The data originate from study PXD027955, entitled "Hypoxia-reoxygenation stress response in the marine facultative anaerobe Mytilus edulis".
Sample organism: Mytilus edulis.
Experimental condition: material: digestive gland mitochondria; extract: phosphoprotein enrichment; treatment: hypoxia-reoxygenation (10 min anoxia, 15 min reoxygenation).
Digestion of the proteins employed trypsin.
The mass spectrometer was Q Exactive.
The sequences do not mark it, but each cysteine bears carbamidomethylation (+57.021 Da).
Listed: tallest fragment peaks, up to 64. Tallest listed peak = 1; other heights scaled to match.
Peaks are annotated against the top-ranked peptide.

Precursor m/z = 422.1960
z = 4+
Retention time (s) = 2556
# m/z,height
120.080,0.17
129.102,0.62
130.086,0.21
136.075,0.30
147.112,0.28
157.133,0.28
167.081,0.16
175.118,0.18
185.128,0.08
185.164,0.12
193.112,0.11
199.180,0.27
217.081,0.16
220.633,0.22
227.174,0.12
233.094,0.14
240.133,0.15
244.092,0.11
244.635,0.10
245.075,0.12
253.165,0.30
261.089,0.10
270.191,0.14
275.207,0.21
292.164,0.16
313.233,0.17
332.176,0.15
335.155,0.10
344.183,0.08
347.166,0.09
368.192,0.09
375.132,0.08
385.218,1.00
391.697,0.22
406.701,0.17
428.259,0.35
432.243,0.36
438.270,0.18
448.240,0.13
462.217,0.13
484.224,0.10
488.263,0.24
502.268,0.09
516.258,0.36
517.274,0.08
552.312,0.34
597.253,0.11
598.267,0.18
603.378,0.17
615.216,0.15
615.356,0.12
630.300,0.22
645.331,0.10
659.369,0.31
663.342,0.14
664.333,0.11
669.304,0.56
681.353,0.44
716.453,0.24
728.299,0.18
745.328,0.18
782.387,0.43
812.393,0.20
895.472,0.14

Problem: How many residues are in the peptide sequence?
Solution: 13 amino acid residues.

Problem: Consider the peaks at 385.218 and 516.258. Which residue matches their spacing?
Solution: Gap 131.040: methionine (M), residue mass 131.040.

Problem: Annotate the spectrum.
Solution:
| m/z | ion |
|---|---|
| 147.112 | y1 |
| 275.207 | y2 |
| 438.270 | y3 |
| 552.312 | y4 |
| 681.353 | y5 |
| 812.393 | y6 |
| 406.701 | y6++ |
| 270.191 | b2 |
| 385.218 | b3 |
| 193.112 | b3++ |
| 516.258 | b4 |
| 630.300 | b5 |
| 745.328 | b6 |
| 129.102 | y1-H2O |
| 130.086 | y1-NH3 |
| 663.342 | y5-H2O |
| 664.333 | y5-NH3 |
| 332.176 | y5-H2O++ |
| 462.217 | y7-H2O++ |
| 253.165 | b2-NH3 |
| 368.192 | b3-NH3 |
| 728.299 | b6-NH3 |
| 488.263 | a4 |
| 217.081 | int(DE-CO) |
| 233.094 | int(EM-CO) |
| 244.092 | int(EN) |
| 245.075 | int(DE) |
| 261.089 | int(EM) |
| 292.164 | int(YK) |
| 375.132 | int(MEN) |
| 136.075 | imm. Y |

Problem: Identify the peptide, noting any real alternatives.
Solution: LRDMNDEMENYKK (99%)